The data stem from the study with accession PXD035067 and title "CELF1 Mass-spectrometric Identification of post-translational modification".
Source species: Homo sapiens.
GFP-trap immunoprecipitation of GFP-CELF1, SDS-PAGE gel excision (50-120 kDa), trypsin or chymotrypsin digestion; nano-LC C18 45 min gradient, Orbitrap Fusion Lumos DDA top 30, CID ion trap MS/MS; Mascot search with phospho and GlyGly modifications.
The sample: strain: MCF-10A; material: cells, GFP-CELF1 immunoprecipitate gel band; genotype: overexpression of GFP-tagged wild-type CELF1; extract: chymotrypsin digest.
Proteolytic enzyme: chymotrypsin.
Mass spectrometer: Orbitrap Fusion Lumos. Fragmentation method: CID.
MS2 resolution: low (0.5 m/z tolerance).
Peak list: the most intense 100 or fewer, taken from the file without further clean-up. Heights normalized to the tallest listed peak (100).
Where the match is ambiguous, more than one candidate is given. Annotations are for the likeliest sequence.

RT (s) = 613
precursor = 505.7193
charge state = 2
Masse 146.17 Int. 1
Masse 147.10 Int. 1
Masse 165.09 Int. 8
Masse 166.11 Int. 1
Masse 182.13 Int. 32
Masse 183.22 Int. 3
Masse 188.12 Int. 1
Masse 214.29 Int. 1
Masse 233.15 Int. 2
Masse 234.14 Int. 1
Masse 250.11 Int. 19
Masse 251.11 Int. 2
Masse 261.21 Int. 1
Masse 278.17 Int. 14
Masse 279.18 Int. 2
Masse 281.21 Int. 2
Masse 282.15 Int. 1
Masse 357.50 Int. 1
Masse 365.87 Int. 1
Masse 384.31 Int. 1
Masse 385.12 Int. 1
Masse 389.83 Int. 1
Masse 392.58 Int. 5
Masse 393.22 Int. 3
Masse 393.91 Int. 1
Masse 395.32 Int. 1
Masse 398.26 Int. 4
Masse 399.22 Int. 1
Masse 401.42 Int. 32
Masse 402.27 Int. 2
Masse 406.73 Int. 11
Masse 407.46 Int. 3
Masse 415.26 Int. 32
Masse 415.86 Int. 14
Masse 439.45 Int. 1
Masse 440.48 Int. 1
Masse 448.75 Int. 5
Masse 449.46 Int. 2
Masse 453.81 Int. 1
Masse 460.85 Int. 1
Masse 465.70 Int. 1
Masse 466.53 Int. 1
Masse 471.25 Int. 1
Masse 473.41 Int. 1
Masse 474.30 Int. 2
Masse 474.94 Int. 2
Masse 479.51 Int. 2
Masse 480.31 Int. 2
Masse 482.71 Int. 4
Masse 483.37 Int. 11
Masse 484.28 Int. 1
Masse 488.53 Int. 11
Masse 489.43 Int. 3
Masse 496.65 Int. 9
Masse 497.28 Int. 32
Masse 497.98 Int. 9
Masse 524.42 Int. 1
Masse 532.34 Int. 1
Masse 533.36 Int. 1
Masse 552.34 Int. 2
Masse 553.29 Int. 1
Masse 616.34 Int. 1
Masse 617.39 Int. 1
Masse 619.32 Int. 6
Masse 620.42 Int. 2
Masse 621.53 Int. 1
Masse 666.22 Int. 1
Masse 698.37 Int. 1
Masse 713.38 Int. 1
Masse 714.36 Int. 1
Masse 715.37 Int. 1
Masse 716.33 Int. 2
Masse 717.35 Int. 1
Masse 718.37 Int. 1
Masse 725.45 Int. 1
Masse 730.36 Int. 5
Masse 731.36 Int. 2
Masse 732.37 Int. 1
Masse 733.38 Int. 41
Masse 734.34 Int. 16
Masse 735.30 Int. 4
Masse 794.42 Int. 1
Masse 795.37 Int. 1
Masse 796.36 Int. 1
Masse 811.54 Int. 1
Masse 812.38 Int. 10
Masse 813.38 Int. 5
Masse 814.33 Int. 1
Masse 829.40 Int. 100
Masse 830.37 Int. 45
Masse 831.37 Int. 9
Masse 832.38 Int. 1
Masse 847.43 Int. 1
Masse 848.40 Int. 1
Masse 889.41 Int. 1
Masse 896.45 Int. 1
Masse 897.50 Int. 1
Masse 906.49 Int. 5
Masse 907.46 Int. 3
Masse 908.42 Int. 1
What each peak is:
  182.13 y_1
  619.32 y_5
  733.38 y_6
  448.75 y_7^2
  278.17 b_2
  730.36 b_6
  829.40 b_7
  415.26 b_7^2
  165.09 y_1-NH3
  812.38 b_7-NH3
  250.11 a_2
  496.65 parent-H2O^2
  620.42 y_5+i
  731.36 b_6+i
  734.34 y_6+i
  813.38 b_7-NH3+i
  830.37 b_7+i
ID: NYNSHNVY (confidence 99%)
Mods: none
Elemental formula: C44H59N13O15
Mass error: -1.3 ppm
Cleavages seen: 5 of 7
Species: Aequorea victoria
Observed mass: 1009.424 Da